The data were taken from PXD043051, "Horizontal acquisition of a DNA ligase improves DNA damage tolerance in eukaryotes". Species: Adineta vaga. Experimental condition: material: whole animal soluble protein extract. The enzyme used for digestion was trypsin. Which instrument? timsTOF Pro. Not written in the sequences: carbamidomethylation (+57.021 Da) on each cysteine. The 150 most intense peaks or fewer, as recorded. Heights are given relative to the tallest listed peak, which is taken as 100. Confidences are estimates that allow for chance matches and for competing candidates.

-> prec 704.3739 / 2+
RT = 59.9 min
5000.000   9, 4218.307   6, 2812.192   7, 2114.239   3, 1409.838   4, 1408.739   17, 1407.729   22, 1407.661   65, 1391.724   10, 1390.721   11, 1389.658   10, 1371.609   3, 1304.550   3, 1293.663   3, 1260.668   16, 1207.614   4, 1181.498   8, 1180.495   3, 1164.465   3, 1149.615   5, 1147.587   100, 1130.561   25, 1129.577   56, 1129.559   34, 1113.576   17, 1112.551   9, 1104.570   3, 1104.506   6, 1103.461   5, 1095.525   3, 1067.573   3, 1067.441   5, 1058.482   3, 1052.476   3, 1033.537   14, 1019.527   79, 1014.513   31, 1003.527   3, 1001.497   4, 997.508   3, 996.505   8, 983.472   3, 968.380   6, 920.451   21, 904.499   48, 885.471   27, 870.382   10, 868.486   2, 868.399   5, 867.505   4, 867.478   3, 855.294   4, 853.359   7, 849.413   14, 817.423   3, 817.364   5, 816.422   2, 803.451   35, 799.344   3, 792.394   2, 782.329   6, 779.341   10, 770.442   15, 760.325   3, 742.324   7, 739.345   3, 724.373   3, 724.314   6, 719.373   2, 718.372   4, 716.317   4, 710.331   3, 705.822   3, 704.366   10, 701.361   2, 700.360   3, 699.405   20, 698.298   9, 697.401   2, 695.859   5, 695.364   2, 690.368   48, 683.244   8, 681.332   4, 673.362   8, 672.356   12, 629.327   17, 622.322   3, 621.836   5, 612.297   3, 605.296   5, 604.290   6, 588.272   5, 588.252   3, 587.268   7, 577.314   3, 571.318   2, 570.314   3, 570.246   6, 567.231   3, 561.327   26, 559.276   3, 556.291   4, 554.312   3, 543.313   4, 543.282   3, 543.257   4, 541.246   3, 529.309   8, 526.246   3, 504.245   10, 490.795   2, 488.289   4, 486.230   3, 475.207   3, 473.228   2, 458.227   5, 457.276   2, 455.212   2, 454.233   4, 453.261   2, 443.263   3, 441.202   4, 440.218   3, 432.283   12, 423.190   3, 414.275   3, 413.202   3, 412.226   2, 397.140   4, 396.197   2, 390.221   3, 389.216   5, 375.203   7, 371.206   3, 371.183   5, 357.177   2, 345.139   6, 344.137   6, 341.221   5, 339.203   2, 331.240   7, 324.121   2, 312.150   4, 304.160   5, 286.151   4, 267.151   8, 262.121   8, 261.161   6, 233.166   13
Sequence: FLQDTLEETALK
Confidence: high
Precursor mass error: +2.8 ppm
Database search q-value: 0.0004
Observed mass: 1406.733 Da
Fragment matches: {"233.166": "a2", "261.161": "b2", "331.240": "y3", "345.139": "internal QDT", "357.177": "internal LQD", "371.206": "b3-H2O", "389.216": "b3", "390.221": "b3 13C", "414.275": "y4-H2O", "432.283": "y4", "458.227": "internal LQDT", "473.228": "internal TLEE", "486.230": "b4-H2O", "504.245": "b4", "543.313": "y5-H2O", "561.327": "y5", "621.836": "y11-H2O++", "622.322": "y11-NH3++", "672.356": "y6-H2O", "673.362": "y6-H2O 13C", "690.368": "y6", "695.364": "prec-H2O++", "695.859": "prec-NH3++", "700.360": "b6-H2O", "701.361": "b6-H2O 13C", "718.372": "b6", "719.373": "b6 13C", "803.451": "y7", "904.499": "y8", "1019.527": "y9", "1129.577": "y10-H2O", "1147.587": "y10", "1260.668": "y11"}